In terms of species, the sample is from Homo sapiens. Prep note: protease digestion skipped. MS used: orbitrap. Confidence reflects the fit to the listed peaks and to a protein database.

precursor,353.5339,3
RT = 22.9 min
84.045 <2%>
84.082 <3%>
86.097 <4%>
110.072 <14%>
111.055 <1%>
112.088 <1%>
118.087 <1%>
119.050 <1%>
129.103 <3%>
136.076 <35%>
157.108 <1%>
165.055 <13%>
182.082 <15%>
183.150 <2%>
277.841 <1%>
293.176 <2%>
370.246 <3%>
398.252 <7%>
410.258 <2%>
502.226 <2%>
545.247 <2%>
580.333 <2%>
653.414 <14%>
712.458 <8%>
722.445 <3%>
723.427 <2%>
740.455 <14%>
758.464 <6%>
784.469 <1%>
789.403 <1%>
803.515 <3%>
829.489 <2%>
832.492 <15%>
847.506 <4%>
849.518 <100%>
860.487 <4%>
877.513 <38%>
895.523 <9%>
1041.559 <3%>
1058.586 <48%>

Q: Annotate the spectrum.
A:
m/z 182.082: y1
m/z 789.403: y7
m/z 398.252: b4
m/z 740.455: b7
m/z 877.513: b8
m/z 545.247: y4-NH3
m/z 722.445: b7-H2O
m/z 723.427: b7-NH3
m/z 860.487: b8-NH3
m/z 712.458: a7
m/z 849.518: a8
m/z 1058.586: p
m/z 86.097: L/I immonium
m/z 110.072: H immonium
m/z 112.088: R-NH3 immonium
m/z 136.076: Y immonium

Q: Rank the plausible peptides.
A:
  RLGAVRSHY, confident

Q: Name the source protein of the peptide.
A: Xyloside xylosyltransferase 1 (XXYLT1, Q8NBI6), residues 16 to 24.

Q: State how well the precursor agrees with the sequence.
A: Using the theoretical m/z of 353.5333, one obtains an error of +1.7 ppm.